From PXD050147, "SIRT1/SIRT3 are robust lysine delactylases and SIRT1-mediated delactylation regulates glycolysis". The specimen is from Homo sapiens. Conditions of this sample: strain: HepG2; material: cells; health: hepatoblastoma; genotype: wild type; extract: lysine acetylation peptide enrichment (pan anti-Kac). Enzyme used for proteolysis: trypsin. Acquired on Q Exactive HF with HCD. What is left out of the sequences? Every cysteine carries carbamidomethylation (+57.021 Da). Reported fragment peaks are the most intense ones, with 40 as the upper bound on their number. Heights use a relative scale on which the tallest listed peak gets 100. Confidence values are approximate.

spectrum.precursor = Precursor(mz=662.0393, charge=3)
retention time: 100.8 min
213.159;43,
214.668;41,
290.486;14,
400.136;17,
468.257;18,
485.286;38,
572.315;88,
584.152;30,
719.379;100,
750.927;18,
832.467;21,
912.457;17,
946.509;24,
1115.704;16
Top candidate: LVLK[Acetyl]NLNNSNLFSPVNR (confidence 90%)
Calculated mass: 1983.0902 Da; Error: +3.0 ppm; Share of listed intensity explained: 68%; Cleavages seen: 6 of 16; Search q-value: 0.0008; Source protein: Nuclear pore complex protein Nup98-Nup96 (NUP98, P52948); Species: Homo sapiens
Peak identities:
m/z 719.379: y6
m/z 572.315: y5
m/z 213.159: b2
m/z 485.286: y4
m/z 946.509: y8
m/z 832.467: y7
m/z 468.257: y4-NH3